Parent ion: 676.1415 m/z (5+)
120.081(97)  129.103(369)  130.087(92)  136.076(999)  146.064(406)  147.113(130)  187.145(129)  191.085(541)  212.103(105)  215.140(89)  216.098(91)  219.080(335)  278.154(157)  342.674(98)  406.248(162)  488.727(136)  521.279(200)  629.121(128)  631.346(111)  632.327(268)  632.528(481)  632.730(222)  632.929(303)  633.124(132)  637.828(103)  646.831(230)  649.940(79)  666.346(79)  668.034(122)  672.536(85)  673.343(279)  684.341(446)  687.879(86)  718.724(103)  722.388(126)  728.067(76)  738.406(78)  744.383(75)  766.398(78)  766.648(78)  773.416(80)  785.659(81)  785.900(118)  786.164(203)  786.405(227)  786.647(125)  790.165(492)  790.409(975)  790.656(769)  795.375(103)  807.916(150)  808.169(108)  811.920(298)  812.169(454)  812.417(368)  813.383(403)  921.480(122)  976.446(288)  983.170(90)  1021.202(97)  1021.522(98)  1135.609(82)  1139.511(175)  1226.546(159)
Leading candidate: MSPNNYKERLFVLTKTNLSYYEYDKMK as its M+1 isotope
Estimated confidence: 35%
Competing matches: MSPN(deam)NYKERLFVLTKTNLSYYEYDKMK (20%); MSPNNYKERLFVLTKTN(deam)LSYYEYDKMK (20%); MSPNN(deam)YKERLFVLTKTNLSYYEYDKMK (20%)
Protein: Cytoplasmic tyrosine-protein kinase BMX (BMX, P51813); Precursor neutral mass: 3375.671 Da (M+1 peak)
Ions assigned, assuming the first:
m/z 136.076: imm. Y
m/z 191.085: a2
m/z 632.528: y25^5+i
m/z 684.341: y5
m/z 813.383: y6
m/z 129.103: y1-18
m/z 219.080: b2
m/z 632.929: y25^5+3i
m/z 976.446: y7
m/z 632.327: y25^5
m/z 632.730: y25^5+2i
m/z 521.279: y4
m/z 1139.511: y8
m/z 406.248: y3
m/z 1226.546: y9
m/z 278.154: y2
m/z 488.727: y7^2
m/z 147.113: y1
m/z 795.375: y6-18
m/z 342.674: y5^2
m/z 120.081: imm. F
m/z 130.087: y1-17
m/z 672.536: parent-17^5

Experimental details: The sample was obtained from Homo sapiens. The proteins were cleaved with trypsin. The fragmentation method was HCD.